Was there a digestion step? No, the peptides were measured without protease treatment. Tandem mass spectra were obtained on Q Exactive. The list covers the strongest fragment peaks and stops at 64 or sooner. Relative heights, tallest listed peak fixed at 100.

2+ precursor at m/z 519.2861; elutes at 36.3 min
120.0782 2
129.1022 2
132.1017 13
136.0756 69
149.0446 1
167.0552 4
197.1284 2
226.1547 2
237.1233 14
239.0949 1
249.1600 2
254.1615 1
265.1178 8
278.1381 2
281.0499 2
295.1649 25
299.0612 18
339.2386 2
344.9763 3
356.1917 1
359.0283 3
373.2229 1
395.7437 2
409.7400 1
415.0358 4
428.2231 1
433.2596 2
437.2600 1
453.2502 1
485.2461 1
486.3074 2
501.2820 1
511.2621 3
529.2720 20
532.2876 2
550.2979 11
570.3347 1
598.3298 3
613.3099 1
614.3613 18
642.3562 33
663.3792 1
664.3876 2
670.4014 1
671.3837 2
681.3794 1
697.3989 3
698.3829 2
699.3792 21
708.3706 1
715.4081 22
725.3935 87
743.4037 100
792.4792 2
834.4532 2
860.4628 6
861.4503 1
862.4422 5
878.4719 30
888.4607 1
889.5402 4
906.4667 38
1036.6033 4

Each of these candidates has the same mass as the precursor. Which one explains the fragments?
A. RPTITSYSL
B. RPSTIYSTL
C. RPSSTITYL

Which one? C, RPSSTITYL. The b and y ion matches total 3 for A, 3 for B and 8 for C.

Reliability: high
Fragment assignments: y1 at 132.10 | imm. Y at 136.08 | internal TY-CO at 237.12 | b2 at 254.16 | internal TY at 265.12 | y2 at 295.16 | b4 at 428.22 | b5-H2O at 511.26 | b5 at 529.27 | a6 at 614.36 | b6 at 642.36 | a7 at 715.41 | b7-H2O at 725.39 | b7 at 743.40 | a8 at 878.47 | b8-H2O at 888.46 | b8 at 906.47
Probably co-isolated: FPKIPPHSL (2+, m/z 518.30): y3 at 356.19 | b3 at 373.22 | b4 at 486.31 | y5 at 550.30 | y6 at 663.38